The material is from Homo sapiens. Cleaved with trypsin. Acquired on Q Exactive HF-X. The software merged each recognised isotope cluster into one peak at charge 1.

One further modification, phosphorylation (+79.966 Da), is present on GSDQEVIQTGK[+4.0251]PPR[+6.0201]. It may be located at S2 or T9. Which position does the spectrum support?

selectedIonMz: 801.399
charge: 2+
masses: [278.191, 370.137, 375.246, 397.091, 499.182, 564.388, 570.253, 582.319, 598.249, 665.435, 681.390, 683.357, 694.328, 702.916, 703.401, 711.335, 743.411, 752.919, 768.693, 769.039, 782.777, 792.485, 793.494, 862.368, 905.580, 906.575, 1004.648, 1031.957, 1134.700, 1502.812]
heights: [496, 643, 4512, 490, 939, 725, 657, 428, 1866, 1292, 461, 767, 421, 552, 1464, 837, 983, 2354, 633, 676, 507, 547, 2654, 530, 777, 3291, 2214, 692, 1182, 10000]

The modification resides on S2; written in full, GS[+79.9663]DQEVIQTGK[+4.0251]PPR[+6.0201]. y6 at 665.435, y7 at 793.494 and y8 at 906.575 can be explained by S2 but not by T9.

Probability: 0.99
Identified fragments: 278.191: y2, 370.137: b4-H3PO4, 375.246: y3, 499.182: b5-H3PO4, 564.388: y5, 598.249: b6-H3PO4, 665.435: y6, 711.335: b13++, 793.494: y7, 906.575: y8, 1134.700: y10